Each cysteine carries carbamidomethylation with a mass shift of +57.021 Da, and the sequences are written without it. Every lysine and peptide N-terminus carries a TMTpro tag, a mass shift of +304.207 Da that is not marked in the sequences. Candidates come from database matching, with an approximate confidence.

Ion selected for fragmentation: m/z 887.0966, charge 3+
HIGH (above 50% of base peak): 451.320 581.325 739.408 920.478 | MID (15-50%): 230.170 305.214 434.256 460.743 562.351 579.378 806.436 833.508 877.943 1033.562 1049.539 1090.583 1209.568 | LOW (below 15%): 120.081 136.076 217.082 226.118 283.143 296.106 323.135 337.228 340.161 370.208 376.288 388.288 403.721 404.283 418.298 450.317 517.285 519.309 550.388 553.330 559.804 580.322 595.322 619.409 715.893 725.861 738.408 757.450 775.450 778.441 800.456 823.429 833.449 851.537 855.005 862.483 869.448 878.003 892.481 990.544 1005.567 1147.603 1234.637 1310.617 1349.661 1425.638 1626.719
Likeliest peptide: EFPQNLGGSDTCYFCQK (99%)
Mods: only the fixed ones
Theoretical neutral mass: 2658.2704 Da
Precursor mass error: -0.9 ppm
Bond coverage: 14 of 16
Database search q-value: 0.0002
Source protein: [F-actin]-monooxygenase MICAL3 (MICAL3, Q7RTP6)
Species: Homo sapiens
Measured neutral mass: 2658.268 Da
Residues whose order the peaks leave open: P3-Q4, Y13-F14
Matched peaks:
451.320	y1
579.378	y2
739.408	y3
370.208	y3++
1049.539	y5
1209.568	y6
1310.617	y7
1425.638	y8
1626.719	y11
434.256	b1
581.325	b2
806.436	b4
920.478	b5
1033.562	b6
1090.583	b7
1147.603	b8
1234.637	b9
1349.661	b10
562.351	y2-NH3
869.448	y4-NH3
553.330	a2
778.441	a4
892.481	a5
1005.567	a6
217.082	internal DT
226.118	internal PQ
340.161	internal PQN
120.081	Imm-F
136.076	Imm-Y
305.214	tag ion

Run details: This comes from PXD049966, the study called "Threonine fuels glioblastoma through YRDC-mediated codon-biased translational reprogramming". This one is from Homo sapiens. Conditions of this sample: strain: GSC456; material: glioblastoma stem cells; health: glioblastoma; fraction: 04. Proteins were cut into peptides with trypsin. MS2 spectra: HCD, acquired on Orbitrap Fusion Lumos.